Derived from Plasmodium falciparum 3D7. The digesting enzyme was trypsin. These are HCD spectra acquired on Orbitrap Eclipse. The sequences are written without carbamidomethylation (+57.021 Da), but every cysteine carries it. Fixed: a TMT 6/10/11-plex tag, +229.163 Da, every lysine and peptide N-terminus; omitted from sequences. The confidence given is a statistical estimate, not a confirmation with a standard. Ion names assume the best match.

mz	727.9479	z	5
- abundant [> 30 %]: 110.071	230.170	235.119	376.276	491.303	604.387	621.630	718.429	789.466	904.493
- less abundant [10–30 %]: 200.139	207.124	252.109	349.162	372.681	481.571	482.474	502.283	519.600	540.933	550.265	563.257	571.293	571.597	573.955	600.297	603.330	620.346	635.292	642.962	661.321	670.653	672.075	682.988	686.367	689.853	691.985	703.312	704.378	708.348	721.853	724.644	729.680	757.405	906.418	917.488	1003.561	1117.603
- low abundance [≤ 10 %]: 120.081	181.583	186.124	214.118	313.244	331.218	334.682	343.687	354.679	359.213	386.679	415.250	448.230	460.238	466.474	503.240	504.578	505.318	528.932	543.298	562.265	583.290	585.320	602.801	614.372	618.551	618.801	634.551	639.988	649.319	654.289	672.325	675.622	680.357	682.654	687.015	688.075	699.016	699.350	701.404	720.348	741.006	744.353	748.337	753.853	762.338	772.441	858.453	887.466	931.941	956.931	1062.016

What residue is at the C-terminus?
That is lysine (K).

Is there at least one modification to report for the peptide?
Yes, report oxidation on M2, oxidation on M5 and phosphorylation on S9.

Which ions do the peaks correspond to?
110.071,H immonium
120.081,F immonium
230.170,tag ion
331.218,a1
349.162,internal-PHN
359.213,b1
376.276,y1
386.679,b4(2+)
448.230,internal-PHNV
491.303,y2
502.283,y7(2+)
563.257,internal-PHNVD
571.293,b3-64
604.387,y3
635.292,b3
675.622,b12(3+)
701.404,y4-17
708.348,prec-98(5+)
718.429,y4
724.644,b13(3+)
753.853,b8(2+)
762.338,b14(3+)
772.441,y5-17
789.466,y5
887.466,y6-17
904.493,y6
906.418,b11-98(2+)
1003.561,y7
1117.603,y8

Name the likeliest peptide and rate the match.
1) EM[Oxidation]EHM[Oxidation]DKDS[Phospho]HVDFIPHNVDANLDK (confidence 99%)

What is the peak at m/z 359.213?
The ion b1 accounts for m/z 359.213: the first residue (E), charge 1+.